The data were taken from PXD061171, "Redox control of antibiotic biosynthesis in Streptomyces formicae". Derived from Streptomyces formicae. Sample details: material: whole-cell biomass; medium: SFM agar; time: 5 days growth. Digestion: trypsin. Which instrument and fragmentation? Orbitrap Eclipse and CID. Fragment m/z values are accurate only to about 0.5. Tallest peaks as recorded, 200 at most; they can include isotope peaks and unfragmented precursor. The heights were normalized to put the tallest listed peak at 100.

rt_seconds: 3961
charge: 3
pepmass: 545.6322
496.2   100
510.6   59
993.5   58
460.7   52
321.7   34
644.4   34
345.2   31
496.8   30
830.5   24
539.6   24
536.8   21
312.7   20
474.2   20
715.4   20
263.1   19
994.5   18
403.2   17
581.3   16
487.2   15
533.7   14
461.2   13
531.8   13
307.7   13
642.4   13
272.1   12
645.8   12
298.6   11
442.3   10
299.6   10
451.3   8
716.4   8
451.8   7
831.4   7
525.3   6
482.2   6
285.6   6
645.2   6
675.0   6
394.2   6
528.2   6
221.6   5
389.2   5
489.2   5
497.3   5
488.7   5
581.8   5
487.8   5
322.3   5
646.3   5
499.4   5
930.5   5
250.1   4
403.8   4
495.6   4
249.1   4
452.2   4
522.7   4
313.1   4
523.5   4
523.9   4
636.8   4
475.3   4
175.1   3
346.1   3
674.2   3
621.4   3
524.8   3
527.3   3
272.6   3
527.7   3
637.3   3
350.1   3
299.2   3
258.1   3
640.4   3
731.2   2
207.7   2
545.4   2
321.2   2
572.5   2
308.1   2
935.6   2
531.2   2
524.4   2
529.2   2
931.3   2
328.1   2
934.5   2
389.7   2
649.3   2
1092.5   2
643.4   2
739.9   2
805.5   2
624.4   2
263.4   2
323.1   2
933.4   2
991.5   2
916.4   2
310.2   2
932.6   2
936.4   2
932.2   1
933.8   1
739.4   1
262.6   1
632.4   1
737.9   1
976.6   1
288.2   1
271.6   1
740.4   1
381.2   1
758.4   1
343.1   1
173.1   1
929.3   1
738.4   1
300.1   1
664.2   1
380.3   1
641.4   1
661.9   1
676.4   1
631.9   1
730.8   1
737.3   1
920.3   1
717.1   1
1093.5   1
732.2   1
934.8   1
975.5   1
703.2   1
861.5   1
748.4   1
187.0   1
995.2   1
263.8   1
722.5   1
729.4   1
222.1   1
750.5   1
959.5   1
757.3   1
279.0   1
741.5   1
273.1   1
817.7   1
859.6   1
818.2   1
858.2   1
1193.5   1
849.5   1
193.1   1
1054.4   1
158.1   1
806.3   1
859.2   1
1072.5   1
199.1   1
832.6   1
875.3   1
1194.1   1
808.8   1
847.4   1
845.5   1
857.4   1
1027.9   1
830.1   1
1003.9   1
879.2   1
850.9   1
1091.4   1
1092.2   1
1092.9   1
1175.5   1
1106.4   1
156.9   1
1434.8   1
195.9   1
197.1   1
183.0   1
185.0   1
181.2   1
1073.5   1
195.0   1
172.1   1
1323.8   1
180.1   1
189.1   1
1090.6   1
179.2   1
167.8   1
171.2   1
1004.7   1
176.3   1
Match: [TMTpro]-HTVYDAVAEGLR - 99%
Elemental formula: C66[13C]7H116N18[15N]2O22 | Theoretical neutral mass: 1633.8749 Da | Share of listed intensity explained: 57% | Cleavages seen: 9 of 11 | Observed mass: 1633.875 Da | Residues the ladder does not order: V7-A8, G10-L11
Fragment ions: 496.2 b6²⁺, 993.5 y9, 460.7 b5²⁺, 321.7 b3²⁺, 644.4 y6, 345.2 y3, 830.5 y8, 539.6 precursor-H2O³⁺, 536.8 b7-H2O²⁺, 312.7 b3-H2O²⁺, 474.2 y4, 715.4 y7, 994.5 y9 iso1, 403.2 b4²⁺, 581.3 b8²⁺, 487.2 b6-H2O²⁺, 642.4 b3, 272.1 b2²⁺, 645.8 b9²⁺, 442.3 b1, 716.4 y7 iso1, 831.4 y8 iso1, 525.3 b2-H2O, 645.2 y6 iso1, 221.6 b1²⁺, 636.8 b9-H2O²⁺, 475.3 y4 iso1, 175.1 y1, 527.3 y5-H2O, 643.4 b3 iso1